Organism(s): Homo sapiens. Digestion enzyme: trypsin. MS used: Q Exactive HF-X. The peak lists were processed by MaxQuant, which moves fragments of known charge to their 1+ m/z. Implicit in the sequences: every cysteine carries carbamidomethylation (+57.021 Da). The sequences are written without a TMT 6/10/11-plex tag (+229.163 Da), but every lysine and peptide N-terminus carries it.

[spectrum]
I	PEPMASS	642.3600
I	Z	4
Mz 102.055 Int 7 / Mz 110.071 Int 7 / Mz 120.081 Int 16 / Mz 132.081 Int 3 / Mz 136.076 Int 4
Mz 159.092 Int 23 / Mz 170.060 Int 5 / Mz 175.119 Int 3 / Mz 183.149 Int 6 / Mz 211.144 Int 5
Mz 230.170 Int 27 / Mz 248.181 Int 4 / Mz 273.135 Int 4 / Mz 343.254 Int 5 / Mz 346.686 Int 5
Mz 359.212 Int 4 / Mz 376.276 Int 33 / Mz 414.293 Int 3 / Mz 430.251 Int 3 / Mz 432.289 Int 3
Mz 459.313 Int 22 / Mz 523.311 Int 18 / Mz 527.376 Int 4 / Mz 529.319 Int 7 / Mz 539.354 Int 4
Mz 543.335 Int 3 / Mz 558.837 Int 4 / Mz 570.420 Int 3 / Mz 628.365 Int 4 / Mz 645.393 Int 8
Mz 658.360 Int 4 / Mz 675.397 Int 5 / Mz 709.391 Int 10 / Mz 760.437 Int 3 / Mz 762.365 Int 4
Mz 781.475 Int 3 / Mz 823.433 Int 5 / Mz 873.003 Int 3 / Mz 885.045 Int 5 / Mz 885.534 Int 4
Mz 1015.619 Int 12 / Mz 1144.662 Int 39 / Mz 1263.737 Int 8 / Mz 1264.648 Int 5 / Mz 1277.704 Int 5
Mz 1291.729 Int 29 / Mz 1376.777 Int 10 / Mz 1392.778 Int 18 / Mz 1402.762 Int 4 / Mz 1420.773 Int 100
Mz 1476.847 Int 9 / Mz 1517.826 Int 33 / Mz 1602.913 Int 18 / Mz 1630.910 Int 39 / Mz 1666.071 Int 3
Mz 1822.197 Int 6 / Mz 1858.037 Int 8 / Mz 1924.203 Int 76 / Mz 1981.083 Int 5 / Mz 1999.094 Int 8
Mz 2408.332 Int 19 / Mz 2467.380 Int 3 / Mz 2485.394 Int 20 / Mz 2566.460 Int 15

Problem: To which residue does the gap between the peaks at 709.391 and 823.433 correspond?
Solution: Delta = 114.042; match: asparagine (N) (residue mass 114.043).

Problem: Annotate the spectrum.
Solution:
376.276 → y1 +K
523.311 → y2 +M[Oxidation]
709.391 → y3 +W
823.433 → y4 +N
359.212 → b1 +E
430.251 → b2 +A
529.319 → b3 +V
658.360 → b4 +E
1015.619 → b5 +K
1144.662 → b6 +E
1291.729 → b7 +F
1420.773 → b8 +E
1517.826 → b9 +P
1630.910 → b10 +L
1858.037 → b12 +LN
459.313 → y2-CH4SO
645.393 → y3-CH4SO
346.686 → y3-NH3^2
1402.762 → b8-H2O
1263.737 → a7
1392.778 → a8
1602.913 → a10
183.149 → int PL-CO
211.144 → int PL
102.055 → immonium E
120.081 → immonium F
159.092 → immonium W
230.170 → cleaved tag

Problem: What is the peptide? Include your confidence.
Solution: EAVEKEFEPLLNWM[Oxidation]K
Chance of being right: 0.99
Next best: n/a

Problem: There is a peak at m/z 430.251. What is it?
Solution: The peak at m/z 430.251 is b2: the first 2 residues (EA), charge 1+.

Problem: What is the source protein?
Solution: Endoplasmin (HSP90B1, P14625), residues 609 to 623.

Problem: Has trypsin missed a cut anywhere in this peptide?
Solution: 1; cleavage was missed after K5.

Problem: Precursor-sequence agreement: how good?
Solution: With a calculated m/z of 642.3603, the error comes to -0.5 ppm.